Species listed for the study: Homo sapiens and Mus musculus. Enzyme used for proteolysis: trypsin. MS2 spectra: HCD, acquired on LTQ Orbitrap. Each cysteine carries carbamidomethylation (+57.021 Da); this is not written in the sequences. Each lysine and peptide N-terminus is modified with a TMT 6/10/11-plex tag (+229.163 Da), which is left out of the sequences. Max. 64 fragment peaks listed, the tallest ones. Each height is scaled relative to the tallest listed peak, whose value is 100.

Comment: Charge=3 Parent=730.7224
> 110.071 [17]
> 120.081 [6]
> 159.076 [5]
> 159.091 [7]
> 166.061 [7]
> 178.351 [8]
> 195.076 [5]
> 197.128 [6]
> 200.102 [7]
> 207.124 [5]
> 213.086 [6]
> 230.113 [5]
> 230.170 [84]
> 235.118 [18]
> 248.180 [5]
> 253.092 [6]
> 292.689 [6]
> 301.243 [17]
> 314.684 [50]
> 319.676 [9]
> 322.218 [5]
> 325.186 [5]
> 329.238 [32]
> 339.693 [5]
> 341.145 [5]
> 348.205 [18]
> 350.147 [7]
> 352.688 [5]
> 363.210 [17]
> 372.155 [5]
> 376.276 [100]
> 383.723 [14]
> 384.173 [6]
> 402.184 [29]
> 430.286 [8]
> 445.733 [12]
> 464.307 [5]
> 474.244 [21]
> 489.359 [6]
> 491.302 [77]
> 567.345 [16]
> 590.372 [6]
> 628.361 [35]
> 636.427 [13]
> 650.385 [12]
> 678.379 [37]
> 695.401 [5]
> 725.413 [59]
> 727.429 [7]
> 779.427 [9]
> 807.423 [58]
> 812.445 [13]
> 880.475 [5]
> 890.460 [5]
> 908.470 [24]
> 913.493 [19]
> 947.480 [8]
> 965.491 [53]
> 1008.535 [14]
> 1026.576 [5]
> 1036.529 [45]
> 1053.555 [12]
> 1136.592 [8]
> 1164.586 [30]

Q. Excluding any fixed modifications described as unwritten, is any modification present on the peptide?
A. None to report.

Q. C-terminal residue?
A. K, that is, lysine.

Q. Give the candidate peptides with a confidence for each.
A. VYWETGAQITSPHDK (99%)

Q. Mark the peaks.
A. 376.276 y1, 491.302 y2, 628.361 y3, 314.684 y3²⁺, 725.413 y4, 363.210 y4²⁺, 812.445 y5, 913.493 y6, 1026.576 y7, 329.238 b1, 678.379 b3, 807.423 b4, 908.470 b5, 965.491 b6, 1036.529 b7, 1164.586 b8, 890.460 b5-H2O, 947.480 b6-H2O, 301.243 a1, 464.307 a2, 650.385 a3, 779.427 a4, 880.475 a5, 1008.535 a7, 1136.592 a8, 159.076 TG internal, 200.102 AQ internal, 207.124 PH-CO internal, 230.113 TGA internal, 235.118 PH internal, 253.092 HD internal, 350.147 YW internal, 110.071 Imm-H, 159.091 Imm-W, 230.170 tag ion

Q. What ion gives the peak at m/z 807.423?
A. It is b4 at m/z 807.423: the first 4 residues (VYWE), charge 1+.

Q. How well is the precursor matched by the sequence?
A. Theoretical m/z 730.7247; mass error -3.1 ppm.